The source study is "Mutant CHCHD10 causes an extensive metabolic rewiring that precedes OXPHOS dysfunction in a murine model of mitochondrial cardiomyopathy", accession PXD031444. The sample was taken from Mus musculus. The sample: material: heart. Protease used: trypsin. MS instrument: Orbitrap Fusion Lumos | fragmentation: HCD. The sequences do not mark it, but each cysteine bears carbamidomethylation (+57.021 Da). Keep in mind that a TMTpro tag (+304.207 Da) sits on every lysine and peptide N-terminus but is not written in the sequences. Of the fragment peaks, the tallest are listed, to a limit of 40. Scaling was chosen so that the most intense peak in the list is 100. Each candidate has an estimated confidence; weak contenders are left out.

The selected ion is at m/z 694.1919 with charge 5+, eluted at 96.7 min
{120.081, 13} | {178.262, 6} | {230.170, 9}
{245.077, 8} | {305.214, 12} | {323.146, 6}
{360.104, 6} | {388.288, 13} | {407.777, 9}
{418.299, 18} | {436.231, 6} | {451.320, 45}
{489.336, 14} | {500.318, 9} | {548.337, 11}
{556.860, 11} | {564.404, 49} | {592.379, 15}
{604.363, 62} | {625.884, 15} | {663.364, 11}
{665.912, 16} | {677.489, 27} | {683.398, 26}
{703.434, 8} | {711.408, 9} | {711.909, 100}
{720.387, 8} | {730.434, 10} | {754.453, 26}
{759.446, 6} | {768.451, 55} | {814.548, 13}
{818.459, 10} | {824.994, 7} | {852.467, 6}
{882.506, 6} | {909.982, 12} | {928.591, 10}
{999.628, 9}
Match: LADVDKDGLLDDEEFALANHLIK
P(correct): 99%
Modifications: only the fixed ones | Calculated monoisotopic mass: 3465.9177 Da | Intensity explained: 91% | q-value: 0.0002 | Stretches of unproven order: D12-E13
Ions assigned:
y1: 451.320
y2: 564.404
y3: 677.489
y4: 814.548
y4 2+: 407.777
y5: 928.591
y6: 999.628
y6 2+: 500.318
y7 2+: 556.860
y8 2+: 592.379
y9 2+: 665.912
y10 2+: 730.434
y12 2+: 852.467
y13 2+: 909.982
b1: 418.299
b2: 489.336
b3: 604.363
b4: 703.434
b5: 818.459
b6 2+: 625.884
b7 2+: 683.398
b8 2+: 711.909
b9 2+: 768.451
b10 2+: 824.994
b11 2+: 882.506
b9-H2O 2+: 759.446
internal-DE: 245.077
internal-ANH: 323.146
internal-DDE: 360.104
internal-LANH: 436.231
internal-DK: 548.337
internal-DKD: 663.364
internal-DKDG: 720.387
Imm-F: 120.081
tag ion: 305.214